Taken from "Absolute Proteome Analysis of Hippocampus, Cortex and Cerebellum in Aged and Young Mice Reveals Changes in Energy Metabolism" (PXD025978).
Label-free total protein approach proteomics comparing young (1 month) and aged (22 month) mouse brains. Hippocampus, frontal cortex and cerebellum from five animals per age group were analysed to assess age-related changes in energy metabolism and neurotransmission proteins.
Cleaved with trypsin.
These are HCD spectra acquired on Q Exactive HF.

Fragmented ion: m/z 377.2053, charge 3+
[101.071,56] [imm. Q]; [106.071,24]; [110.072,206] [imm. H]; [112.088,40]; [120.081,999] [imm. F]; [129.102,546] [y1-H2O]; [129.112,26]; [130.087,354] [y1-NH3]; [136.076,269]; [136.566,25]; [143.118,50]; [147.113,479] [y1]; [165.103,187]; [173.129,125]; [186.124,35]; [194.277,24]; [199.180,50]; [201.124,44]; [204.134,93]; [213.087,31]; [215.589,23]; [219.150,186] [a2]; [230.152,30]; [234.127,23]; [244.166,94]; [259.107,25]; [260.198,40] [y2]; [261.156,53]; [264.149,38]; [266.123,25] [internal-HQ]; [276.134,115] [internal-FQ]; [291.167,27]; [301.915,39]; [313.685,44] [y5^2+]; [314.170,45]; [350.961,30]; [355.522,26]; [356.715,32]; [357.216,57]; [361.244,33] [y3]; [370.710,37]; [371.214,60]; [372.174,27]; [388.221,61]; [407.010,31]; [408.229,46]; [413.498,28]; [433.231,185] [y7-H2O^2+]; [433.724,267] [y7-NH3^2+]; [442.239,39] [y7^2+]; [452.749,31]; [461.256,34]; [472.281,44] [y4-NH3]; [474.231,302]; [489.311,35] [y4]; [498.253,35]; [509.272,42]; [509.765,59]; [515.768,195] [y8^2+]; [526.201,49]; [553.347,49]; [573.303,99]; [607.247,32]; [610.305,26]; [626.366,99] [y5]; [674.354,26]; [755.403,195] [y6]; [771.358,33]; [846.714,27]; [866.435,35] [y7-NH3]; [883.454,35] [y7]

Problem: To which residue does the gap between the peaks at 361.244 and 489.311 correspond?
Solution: With a residue mass of 128.059, glutamine (Q) matches the gap of 128.067.

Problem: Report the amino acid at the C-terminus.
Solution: Lysine, written K.

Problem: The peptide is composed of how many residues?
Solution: Residue count: 9.

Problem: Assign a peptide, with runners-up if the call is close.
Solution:
1. VFQEHQTLK [high]